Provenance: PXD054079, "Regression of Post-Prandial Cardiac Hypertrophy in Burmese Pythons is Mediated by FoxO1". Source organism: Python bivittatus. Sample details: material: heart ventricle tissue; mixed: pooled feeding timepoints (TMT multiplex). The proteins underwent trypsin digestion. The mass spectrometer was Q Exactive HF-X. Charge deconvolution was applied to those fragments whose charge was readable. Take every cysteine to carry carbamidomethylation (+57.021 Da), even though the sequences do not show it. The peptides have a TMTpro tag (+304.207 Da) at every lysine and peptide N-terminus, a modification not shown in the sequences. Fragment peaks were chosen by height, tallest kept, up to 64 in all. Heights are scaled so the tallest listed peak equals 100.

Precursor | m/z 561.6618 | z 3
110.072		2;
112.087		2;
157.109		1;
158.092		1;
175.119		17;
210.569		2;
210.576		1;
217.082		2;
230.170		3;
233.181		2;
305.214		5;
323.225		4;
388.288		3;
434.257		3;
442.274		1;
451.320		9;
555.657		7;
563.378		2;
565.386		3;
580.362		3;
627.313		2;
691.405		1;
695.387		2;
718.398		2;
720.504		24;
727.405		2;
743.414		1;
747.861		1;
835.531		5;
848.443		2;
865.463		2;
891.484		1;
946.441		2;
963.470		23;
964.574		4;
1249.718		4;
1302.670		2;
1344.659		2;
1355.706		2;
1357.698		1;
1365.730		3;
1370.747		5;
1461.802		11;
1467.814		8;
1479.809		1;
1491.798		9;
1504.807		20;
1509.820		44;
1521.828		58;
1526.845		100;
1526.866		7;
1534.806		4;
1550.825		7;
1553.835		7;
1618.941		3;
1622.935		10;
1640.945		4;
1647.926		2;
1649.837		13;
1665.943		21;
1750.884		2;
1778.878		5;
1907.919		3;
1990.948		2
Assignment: EREEDLKR (confident)
Precursor error: +1.6 ppm
Backbone bonds with an ion: 5 of 7
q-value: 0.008
Species: Python bivittatus
Precursor neutral mass: 1681.964 Da
Peak identities:
112.087 Imm-R-17
157.109 y1-18
158.092 y1-17
175.119 y1
305.214 cleaved tag
434.257 b1
555.657 parent-18^3
691.405 a3
720.504 y3
835.531 y4
848.443 b4
946.441 b5-17
963.470 b5
964.574 y5
1249.718 y7